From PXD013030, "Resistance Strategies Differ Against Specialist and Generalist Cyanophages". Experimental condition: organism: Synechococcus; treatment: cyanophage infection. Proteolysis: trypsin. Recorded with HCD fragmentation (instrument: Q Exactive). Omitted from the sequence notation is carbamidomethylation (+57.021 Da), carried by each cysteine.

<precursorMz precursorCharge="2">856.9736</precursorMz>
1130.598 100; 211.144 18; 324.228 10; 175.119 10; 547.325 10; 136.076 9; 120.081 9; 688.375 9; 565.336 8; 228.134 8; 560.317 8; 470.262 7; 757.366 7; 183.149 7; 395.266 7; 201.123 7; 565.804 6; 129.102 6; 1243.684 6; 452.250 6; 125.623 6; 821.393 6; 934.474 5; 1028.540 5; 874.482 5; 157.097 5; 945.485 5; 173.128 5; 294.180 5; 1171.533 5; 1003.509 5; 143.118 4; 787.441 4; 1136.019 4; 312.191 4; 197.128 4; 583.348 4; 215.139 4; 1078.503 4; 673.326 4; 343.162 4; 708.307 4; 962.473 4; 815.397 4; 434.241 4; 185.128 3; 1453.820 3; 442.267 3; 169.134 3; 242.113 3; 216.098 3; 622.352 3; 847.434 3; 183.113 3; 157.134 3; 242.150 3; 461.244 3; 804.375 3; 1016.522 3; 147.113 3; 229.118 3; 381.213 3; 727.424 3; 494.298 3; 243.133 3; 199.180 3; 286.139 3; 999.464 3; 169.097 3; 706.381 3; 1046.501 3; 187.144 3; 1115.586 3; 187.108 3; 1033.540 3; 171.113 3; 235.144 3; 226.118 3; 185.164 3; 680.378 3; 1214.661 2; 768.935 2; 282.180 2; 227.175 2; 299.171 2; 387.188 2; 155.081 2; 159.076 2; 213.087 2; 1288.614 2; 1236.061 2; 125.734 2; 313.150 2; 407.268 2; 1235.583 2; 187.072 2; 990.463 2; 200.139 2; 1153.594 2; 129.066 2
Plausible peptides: {"ASTPLIPVILCGGTGTR": "99%"}
Monoisotopic mass: 1711.9291 Da; Mass error: +2.1 ppm; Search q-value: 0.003; Cleavage: one end was not made by the enzyme
Peaks accounted for: 1130.60 [y11], 324.23 [internal PLI], 175.12 [y1], 565.34 [b6-H2O], 470.26 [b5], 565.80 [y11++], 1243.68 [y12], 452.25 [b5-H2O], 821.39 [y8], 934.47 [y9], 294.18 [internal TPL-H2O], 312.19 [internal TPL], 583.35 [b6], 708.31 [y7], 434.24 [y4], 1453.82 [y14], 442.27 [a5], 242.11 [b3-H2O], 216.10 [internal GGT], 622.35 [y12++], 804.38 [y8-NH3], 1016.52 [y10-NH3], 727.42 [y14++], 286.14 [internal STP], 1033.54 [y10], 768.94 [y15-H2O++], 159.08 [b2]